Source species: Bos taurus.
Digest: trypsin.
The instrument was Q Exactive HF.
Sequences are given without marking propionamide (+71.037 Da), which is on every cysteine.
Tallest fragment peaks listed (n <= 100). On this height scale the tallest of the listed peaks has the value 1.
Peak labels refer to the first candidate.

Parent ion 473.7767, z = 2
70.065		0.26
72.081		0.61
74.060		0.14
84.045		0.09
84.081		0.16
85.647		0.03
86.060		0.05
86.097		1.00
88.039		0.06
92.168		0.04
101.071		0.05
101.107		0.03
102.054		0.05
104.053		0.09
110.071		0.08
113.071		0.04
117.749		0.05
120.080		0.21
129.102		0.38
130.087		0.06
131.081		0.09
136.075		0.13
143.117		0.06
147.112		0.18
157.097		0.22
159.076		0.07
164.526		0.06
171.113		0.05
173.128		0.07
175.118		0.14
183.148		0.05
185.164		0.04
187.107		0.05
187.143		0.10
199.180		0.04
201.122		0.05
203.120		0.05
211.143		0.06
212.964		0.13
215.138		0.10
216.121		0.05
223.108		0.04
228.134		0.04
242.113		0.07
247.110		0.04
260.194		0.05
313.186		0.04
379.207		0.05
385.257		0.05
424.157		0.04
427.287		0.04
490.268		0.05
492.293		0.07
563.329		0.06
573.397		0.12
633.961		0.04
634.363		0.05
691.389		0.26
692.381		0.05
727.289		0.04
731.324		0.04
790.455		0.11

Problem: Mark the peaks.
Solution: {"y1+": 175.118, "y3+": 379.207, "y4+": 492.293, "y5+": 563.329, "y6+": 634.363, "y7+": 691.389, "y8+": 790.455, "b2+": 157.097, "b4+": 313.186, "a2+": 129.102, "int(LG-CO)": 143.117, "int(LG)": 171.113, "int(VGA)": 228.134, "immonium V": 72.081, "immonium L/I": 86.097, "immonium F": 120.080}

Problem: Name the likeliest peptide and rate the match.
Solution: GVVGAALGFR
Match probability: 99%

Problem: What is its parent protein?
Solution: Antigen peptide transporter 1 (TAP1, A6QPZ6), residues 74 to 83.

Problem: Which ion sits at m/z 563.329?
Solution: m/z 563.329 is assigned as y5+, that is, the last 5 residues (ALGFR), charge 1+.

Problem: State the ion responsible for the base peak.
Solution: Peak at m/z 86.097, assigned immonium L/I: the immonium ion of leucine or isoleucine.

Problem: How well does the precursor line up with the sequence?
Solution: Taking 473.7771 as the calculated m/z, the error equals -0.8 ppm.